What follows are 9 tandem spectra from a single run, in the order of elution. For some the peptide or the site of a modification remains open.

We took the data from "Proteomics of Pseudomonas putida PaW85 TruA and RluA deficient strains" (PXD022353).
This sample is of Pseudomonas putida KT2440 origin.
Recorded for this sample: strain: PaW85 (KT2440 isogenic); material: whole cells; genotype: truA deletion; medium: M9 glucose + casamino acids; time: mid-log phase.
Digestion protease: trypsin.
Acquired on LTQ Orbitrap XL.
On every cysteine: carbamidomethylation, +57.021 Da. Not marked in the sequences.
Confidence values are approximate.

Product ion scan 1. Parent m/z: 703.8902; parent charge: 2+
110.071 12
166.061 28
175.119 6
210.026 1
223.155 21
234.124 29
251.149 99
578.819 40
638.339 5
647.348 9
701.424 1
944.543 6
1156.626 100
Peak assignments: y10 1156.626 | b2 251.149 | y10^2 578.819 | a2 223.155 | immonium H 110.071 | y11^2 647.348 | y8 944.543 | y1 175.119 | y11-H2O^2 638.339 | y6 701.424
Assignment: LHPDKDQATLLR
Assignment confidence: very likely, 90%
Elemental formula: C61H103N19O19; Theoretical neutral mass: 1405.7678 Da; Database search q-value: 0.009; Species: Pseudomonas putida

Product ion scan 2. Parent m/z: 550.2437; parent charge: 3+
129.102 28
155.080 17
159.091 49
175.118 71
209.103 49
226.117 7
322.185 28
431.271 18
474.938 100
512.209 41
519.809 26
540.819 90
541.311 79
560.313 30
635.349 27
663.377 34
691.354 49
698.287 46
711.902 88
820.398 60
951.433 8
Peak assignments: y1 175.118 | y6 820.398 | b2 209.103 | y5 691.354 | immonium W 159.091 | b6 698.287 | b5 512.209 | y4 560.313 | y3 431.271 | y7 951.433
Assignment: HATSDWMEMEKQR
Assignment confidence: near certain, 99%
Elemental formula: C68H105N21O23S2; Theoretical neutral mass: 1647.7134 Da; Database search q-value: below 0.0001; Species: Pseudomonas putida

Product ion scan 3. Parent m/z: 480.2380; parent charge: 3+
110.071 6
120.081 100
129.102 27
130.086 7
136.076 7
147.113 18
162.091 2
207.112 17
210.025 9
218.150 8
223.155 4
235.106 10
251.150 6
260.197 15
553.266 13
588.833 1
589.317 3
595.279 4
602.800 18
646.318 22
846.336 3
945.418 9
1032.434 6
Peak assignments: immonium F 120.081 | y1-H2O 129.102 | y12^2 646.318 | y1 147.113 | y11^2 602.800 | a2 207.112 | y2 260.197 | y10^2 553.266 | b2 235.106 | y1-NH3 130.086 | y5 589.317
Assignment: FSVGGMRDEAEIK
Assignment confidence: near certain, 99%
Elemental formula: C61H99N17O21S; Theoretical neutral mass: 1437.6922 Da; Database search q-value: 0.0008; Species: Pseudomonas putida

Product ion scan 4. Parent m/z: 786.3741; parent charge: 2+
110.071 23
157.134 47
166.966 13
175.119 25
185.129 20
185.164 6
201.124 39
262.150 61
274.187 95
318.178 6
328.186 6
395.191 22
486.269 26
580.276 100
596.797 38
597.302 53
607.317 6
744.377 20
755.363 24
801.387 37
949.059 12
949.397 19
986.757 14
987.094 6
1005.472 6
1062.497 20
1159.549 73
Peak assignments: y11^2 580.276 | y2 274.187 | y11 1159.549 | internal LS 201.124 | y7 801.387 | y4 486.269 | y1 175.119 | b4-H2O 395.191 | y10 1062.497 | y9 1005.472
Assignment: [Gln->pyro-Glu]-QLSTPGGFSNNPDVR
Assignment confidence: near certain, 99%
Elemental formula: C67H102N20O24; Theoretical neutral mass: 1570.7376 Da; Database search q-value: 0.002; Species: Pseudomonas putida

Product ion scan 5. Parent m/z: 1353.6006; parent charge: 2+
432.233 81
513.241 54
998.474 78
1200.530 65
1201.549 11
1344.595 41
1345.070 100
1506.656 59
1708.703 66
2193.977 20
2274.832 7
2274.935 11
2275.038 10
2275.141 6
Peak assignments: precursor-NH3^2 1345.070 | y3 432.233 | y9 998.474 | b16 1708.703 | y11 1200.530 | b14 1506.656 | b5 513.241 | precursor-H2O^2 1344.595 | y20 2193.977 | b22 2274.935
Assignment: GSRPDANNTFFPSDSDGSAVHDWAR
Assignment confidence: toss-up, 60%

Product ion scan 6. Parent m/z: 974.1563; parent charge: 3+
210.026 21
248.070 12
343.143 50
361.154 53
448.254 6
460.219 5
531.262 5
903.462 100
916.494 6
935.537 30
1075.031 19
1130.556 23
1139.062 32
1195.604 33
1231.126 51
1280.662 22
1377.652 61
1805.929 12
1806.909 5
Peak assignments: y16^2 903.462 | b3 361.154 | y22^2 1231.126 | b3-H2O 343.143 | y21^2 1195.604 | y20^2 1139.062 | y20-NH3^2 1130.556 | y23^2 1280.662 | y19^2 1075.031 | y16 1805.929 | b2 248.070 | internal KYGV 448.254 | b4 460.219 | b5 531.262
Assignment: CSIVAIQEVDPQETNKYGVIAGEMIR
Assignment confidence: very likely, 90%
Elemental formula: C125H206N34O42S2; Theoretical neutral mass: 2919.4470 Da; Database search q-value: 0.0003; Species: Pseudomonas putida

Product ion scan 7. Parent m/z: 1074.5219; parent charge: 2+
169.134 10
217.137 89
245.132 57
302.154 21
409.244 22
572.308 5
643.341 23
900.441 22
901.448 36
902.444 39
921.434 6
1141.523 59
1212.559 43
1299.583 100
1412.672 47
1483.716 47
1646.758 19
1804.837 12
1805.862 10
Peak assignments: y11 1299.583 | a2 217.137 | y9 1141.523 | b2 245.132 | y12 1412.672 | y13 1483.716 | y10 1212.559 | y5 643.341 | y3 409.244 | y14 1646.758 | y16 1804.837 | y7 921.434 | y4 572.308
Assignment: IMVGTYALSAGYYDAYYVK
Assignment confidence: near certain, 99%
Elemental formula: C102H146N20O29S; Theoretical neutral mass: 2147.0285 Da; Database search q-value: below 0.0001; Species: Pseudomonas putida

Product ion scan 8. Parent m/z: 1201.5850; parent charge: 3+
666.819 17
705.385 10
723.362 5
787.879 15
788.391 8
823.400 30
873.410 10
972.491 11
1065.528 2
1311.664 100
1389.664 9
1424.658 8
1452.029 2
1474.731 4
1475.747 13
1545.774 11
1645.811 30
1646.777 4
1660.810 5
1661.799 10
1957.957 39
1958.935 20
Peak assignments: y12 1311.664 | y18 1957.957 | b16 1645.811 | b16^2 823.400 | b13^2 666.819 | b15^2 787.879 | y14 1545.774 | y9 972.491 | y8 873.410 | b6 705.385 | b14^2 723.362 | y15 1660.810 | y13 1474.731
Assignment: HAHFVLDGTGPAELEAPSLDAYPEIVWEAGPSAR
Assignment confidence: very likely, 90%
Elemental formula: C163H240N42O51; Theoretical neutral mass: 3601.7478 Da; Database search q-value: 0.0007; Species: Pseudomonas putida

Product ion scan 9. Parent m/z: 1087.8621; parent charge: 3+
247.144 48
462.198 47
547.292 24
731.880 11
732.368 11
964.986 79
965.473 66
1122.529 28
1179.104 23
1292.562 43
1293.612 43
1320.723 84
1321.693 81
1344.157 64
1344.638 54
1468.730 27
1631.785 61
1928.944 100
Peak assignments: y16 1928.944 | y16^2 964.986 | y23^2 1344.157 | y13 1631.785 | b5 462.198 | y22^2 1293.612 | y12 1468.730
Assignment: AGFGEITTEIDQAPTVYFAEAYHQQYLAK
Assignment confidence: toss-up, 60%